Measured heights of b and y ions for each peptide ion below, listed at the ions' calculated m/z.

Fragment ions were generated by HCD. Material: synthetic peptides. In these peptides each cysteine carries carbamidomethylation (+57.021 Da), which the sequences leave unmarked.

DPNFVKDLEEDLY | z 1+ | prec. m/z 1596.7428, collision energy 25
327.130 6 b3
474.198 46 b4
573.267 90 b5
701.362 45 b6
816.389 55 b7
929.473 80 b8
1024.483 69 y8
1058.515 66 b9
1123.552 18 y9
1187.558 67 b10
1270.620 10 y10
1302.585 72 b11
1384.663 24 y11
1415.669 75 b12
1481.716 100 y12

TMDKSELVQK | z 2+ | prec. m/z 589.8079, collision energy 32
147.113 100 y1
233.095 29 b2
275.171 37 y2
348.122 21 b3
374.240 13 y3
416.250 13 y7^2
473.764 39 y8^2
487.324 18 y4
539.284 37 y9^2
616.366 13 y5
692.292 37 b6
703.398 74 y6
805.376 42 b7
831.493 24 y7
904.444 37 b8
946.520 89 y8
1032.503 13 b9

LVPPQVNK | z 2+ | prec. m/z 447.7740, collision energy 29
147.113 3 y1
213.160 12 b2
261.156 2 y2
293.171 8 y5^2
341.698 100 y6^2
360.224 2 y3
488.283 2 y4
585.336 22 y5
682.388 65 y6

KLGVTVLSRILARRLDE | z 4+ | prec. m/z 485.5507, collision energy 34
148.060 4 y1
242.186 2 b2
480.960 1 y12^3
514.642 5 y13^3
547.665 4 y14^3
566.672 100 y15^3
604.367 98 y16^3
671.402 1 y11^2
771.460 3 y13^2
849.505 2 y15^2

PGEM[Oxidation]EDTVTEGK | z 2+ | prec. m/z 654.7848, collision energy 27
147.113 17 y1
155.081 19 b2
204.134 100 y2
284.124 29 b3
333.177 31 y3
431.159 17 b4
434.225 63 y4
513.226 8 y9^2
533.293 12 y5
560.202 18 b5
577.748 5 y10^2
606.258 7 y11^2
634.341 40 y6
675.229 43 b6
749.368 27 y7
776.277 14 b7
875.345 25 b8
878.410 26 y8
976.393 14 b9
1025.446 23 y9
1105.435 29 b10
1154.488 13 y10
1162.457 8 b11
1211.510 45 y11

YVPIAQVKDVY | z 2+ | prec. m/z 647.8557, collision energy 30
182.081 19 y1
263.139 20 b2
281.150 4 y2
360.192 2 b3
507.785 2 b9^2
516.790 100 y9^2
524.271 12 y4
566.324 1 y10^2
623.340 8 y5
751.398 6 y6
822.436 36 y7
935.520 6 y8
1014.562 3 b9
1032.572 29 y9
1113.630 2 b10

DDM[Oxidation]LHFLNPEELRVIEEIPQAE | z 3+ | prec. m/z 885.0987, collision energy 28
148.060 11 y1
219.098 15 y2
347.156 4 y3
378.097 2 b3
444.209 97 y4
557.293 6 y5
628.240 4 b5
775.308 4 b6
813.883 2 b13^2
863.417 5 b14^2
888.392 4 b7
919.959 12 b15^2
984.480 11 b16^2
1002.435 5 b8
1049.001 75 b17^2
1105.544 100 b18^2
1218.099 10 b20^2

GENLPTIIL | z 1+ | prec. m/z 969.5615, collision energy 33
187.071 27 b2
245.186 9 y2
301.114 100 b3
358.270 4 y3
414.198 45 b4
511.251 4 b5
556.370 34 y5
612.299 18 b6
669.455 2 y6
725.383 25 b7
838.467 5 b8

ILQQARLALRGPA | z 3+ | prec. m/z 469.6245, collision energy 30
187.108 2 y2
227.175 5 b2
462.791 4 y9^2
513.314 1 y5
526.820 15 y10^2
584.352 2 y6
590.849 100 y11^2
647.391 64 y12^2

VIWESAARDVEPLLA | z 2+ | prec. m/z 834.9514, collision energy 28
203.139 35 y2
213.160 12 b2
316.223 3 y3
399.239 7 b3
413.276 65 y4
514.762 5 b9^2
528.282 6 b4
542.318 6 y5
564.296 7 b10^2
615.314 3 b5
628.817 24 b11^2
677.344 37 b12^2
686.351 2 b6
733.886 7 b13^2
757.388 2 b7
790.428 4 b14^2
912.515 4 y8
913.489 5 b8
983.552 5 y9
1028.516 7 b9
1054.589 4 y10
1127.584 18 b10
1141.621 8 y11
1256.627 100 b11
1270.664 5 y12
1456.743 5 y13
1466.764 26 b13

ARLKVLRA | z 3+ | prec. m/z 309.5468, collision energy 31
228.146 70 b2
246.156 16 y2
284.700 7 b5^2
341.230 13 b3
359.240 100 y3
428.298 4 y7^2
458.309 64 y4
469.325 38 b4
586.404 5 y5
699.488 1 y6

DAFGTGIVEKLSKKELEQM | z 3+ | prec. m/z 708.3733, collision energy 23
187.071 25 b2
334.140 17 b3
816.455 25 y14^2
866.979 17 y15^2
895.490 100 y16^2
969.024 50 y17^2

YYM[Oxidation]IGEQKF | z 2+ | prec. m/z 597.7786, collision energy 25
166.086 12 y1
294.181 20 y2
327.134 32 b2
422.240 10 y3
434.715 12 y7^2
474.169 64 b3
515.239 4 b8^2
516.247 24 y8^2
551.282 7 y4
587.253 11 b4
608.304 66 y5
644.275 4 b5
721.388 65 y6
773.317 8 b6
868.423 100 y7
901.376 12 b7
1029.471 3 b8
1031.487 23 y8

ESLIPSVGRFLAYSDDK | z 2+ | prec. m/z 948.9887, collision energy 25
147.113 11 y1
217.082 6 b2
262.140 35 y2
330.166 75 b3
377.167 6 y3
443.250 27 b4
464.199 23 y4
540.303 2 b5
627.262 14 y5
698.299 15 y6
726.403 1 b7
727.867 86 y13^2
784.409 16 y14^2
811.383 3 y7
840.951 4 y15^2
875.936 3 b16^2
884.467 12 y16^2
939.526 3 b9
958.452 2 y8
1086.594 2 b10
1171.574 8 y10
1199.678 8 b11
1270.715 8 b12
1357.675 5 y12
1433.779 13 b13
1454.727 100 y13
1520.811 3 b14
1567.812 2 y14
1635.838 14 b15
1750.865 6 b16